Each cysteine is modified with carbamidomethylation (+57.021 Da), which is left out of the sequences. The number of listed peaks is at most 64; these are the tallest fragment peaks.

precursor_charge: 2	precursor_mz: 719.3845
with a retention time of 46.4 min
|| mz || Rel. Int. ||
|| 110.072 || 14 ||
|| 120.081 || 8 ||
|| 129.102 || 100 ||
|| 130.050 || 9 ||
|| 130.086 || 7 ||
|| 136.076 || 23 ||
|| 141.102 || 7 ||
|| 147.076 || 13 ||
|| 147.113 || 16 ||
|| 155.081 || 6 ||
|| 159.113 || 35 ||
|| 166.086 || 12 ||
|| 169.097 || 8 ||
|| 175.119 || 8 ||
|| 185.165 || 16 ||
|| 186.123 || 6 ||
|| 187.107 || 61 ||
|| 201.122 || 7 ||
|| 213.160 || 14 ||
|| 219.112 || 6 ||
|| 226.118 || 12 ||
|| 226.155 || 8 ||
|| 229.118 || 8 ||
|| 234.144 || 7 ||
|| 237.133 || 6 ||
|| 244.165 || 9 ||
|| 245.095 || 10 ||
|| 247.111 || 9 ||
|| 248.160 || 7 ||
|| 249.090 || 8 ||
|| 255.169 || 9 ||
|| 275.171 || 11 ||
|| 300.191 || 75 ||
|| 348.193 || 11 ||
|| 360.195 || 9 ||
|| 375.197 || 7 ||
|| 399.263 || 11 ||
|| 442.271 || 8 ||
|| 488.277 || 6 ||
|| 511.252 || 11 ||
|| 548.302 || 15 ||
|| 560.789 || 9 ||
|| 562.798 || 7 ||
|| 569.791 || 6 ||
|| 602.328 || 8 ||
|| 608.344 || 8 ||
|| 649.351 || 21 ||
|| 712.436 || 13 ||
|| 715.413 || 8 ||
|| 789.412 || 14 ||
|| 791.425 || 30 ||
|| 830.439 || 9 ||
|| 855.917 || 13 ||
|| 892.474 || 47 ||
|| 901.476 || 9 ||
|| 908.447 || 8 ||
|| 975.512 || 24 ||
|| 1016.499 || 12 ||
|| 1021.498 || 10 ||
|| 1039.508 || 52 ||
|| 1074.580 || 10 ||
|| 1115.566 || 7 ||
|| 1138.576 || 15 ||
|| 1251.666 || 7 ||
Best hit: SVLVM[+15.9949]TAATSLNSK, 99%
Chemical formula: C60H108N16O22S | Monoisotopic mass: 1436.7545 Da | Precursor mass error: -0.0 ppm | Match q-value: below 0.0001 | Protein's organism: Nasonia vitripennis | Observed mass: 1436.754 Da | Order not shown by the fragments: S1-V2, S10-N12
Matched peaks: y1-H2O = 129.102 | y1-NH3 = 130.086 | y1 = 147.113 | a2 = 159.113 | b2-H2O = 169.097 | VL-CO internal = 185.165 | b2 = 187.107 | SL internal = 201.122 | VL internal = 213.160 | y2 = 234.144 | VM[+15.9949] internal = 247.111 | M[+15.9949]T internal = 249.090 | b3 = 300.191 | LVM[+15.9949] internal = 360.195 | b4 = 399.263 | y10-H2O 2+ = 511.252 | y5 = 548.302 | y11-H2O 2+ = 560.789 | y11 2+ = 569.791 | y6 = 649.351 | b8 = 789.412 | y8 = 791.425 | y9 = 892.474 | y10-CH4SO = 975.512 | y10-H2O = 1021.498 | y10 = 1039.508 | y11-CH4SO = 1074.580 | y11 = 1138.576 | y12 = 1251.666

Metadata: Sample origin: Nasonia vitripennis. The digest was prepared with trypsin. The peptides were measured on Q Exactive HF.